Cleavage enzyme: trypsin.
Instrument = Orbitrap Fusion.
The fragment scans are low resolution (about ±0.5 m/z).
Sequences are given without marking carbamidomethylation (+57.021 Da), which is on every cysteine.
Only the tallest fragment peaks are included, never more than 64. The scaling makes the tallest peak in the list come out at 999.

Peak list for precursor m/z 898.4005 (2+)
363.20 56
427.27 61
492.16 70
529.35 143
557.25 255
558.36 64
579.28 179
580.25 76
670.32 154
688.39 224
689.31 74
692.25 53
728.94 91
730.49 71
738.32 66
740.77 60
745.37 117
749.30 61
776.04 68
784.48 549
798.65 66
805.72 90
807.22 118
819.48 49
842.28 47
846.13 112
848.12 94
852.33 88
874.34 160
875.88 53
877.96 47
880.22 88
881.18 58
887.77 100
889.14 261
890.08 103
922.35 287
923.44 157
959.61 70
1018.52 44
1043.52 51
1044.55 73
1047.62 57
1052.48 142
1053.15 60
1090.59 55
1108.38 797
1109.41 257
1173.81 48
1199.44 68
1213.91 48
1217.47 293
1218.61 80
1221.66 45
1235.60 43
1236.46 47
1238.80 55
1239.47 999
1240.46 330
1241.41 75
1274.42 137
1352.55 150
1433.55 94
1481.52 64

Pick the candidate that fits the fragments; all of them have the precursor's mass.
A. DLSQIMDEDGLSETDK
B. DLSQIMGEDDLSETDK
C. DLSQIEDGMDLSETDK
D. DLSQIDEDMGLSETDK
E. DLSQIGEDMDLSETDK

Selected: B, DLSQIMGEDDLSETDK.

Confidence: 0.99
Peak assignments:
1239.47,y11+
1108.38,y10+
784.48,y14++
1240.46,y11+ M+1
1217.47,b11+
922.35,y8+
889.14,parent-H2O++
1109.41,y10+ M+1
557.25,b5+
688.39,b6+
579.28,y5+
874.34,b8+
923.44,y8+ M+1
670.32,b6-H2O+
1352.55,y12+
529.35,a5+
807.22,y7+
745.37,b7+
1433.55,b13+
1218.61,b11+ M+1
580.25,y5+ M+1
689.31,b6+ M+1
492.16,y4+
1199.44,b11-H2O+
558.36,b5+ M+1
427.27,b4-NH3+
740.77,y13++
363.20,y3+
692.25,y6+